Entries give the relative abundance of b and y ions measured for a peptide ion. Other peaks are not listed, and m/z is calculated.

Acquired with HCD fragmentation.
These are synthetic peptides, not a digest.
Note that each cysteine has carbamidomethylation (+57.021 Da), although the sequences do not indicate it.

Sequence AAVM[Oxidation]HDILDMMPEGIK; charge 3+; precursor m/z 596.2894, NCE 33
(143.081,13) = b2
(147.113,23) = y1
(242.150,5) = b3
(260.197,6) = y2
(272.160,13) = y5^2
(317.218,16) = y3
(321.139,5) = b6^2
(389.185,5) = b4
(446.261,5) = y4
(491.737,7) = b9^2
(543.314,100) = y5
(641.271,27) = b6
(674.354,22) = y6
(699.841,7) = y12^2
(754.355,36) = b7
(773.359,7) = y13^2
(805.395,24) = y7
(920.422,36) = y8
(982.466,36) = b9
(1033.506,14) = y9
(1113.507,8) = b10

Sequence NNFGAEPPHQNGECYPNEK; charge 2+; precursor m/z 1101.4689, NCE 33
(229.093,68) = b2
(376.162,28) = b3
(433.183,15) = b4
(487.251,100) = y4
(650.314,27) = y5
(688.288,21) = y11^2
(736.815,14) = y12^2
(785.341,47) = y13^2
(964.427,18) = b9
(1110.452,17) = y9
(1375.570,33) = y11
(1472.622,27) = y12
(1569.675,49) = y13

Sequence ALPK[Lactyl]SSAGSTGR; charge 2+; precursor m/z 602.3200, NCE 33
(175.119,35) = y1
(185.128,9) = b2
(477.242,7) = y5
(510.259,100) = y10^2
(548.279,9) = y6
(635.311,8) = y7
(722.343,53) = y8
(922.459,16) = y9
(1019.512,38) = y10

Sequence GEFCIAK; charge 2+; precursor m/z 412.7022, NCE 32
(147.113,23) = y1
(187.071,47) = b2
(218.150,36) = y2
(319.670,12) = y5^2
(331.234,25) = y3
(334.140,3) = b3
(384.191,1) = y6^2
(491.265,39) = y4
(494.170,1) = b4
(607.254,1) = b5
(638.333,100) = y5
(678.292,3) = b6
(767.376,1) = y6